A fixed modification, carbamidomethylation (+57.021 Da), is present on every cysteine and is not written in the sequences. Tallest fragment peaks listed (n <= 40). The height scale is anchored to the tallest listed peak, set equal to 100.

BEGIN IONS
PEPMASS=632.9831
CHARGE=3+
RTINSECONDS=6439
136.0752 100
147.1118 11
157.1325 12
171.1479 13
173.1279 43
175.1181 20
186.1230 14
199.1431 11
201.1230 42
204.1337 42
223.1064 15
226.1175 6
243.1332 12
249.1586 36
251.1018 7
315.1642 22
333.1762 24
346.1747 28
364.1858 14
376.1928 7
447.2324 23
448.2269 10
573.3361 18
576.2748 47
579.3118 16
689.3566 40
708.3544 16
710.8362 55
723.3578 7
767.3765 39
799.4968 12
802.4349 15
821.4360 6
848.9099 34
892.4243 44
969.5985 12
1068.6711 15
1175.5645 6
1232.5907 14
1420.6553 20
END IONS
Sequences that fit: not identified

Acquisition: Sample origin: Escherichia coli. Recorded for this sample: strain: K-12; material: cell pellet; medium: M9 minimal medium with glucose. The proteins underwent trypsin digestion. Tandem mass spectra were obtained on Q Exactive Plus by means of HCD fragmentation.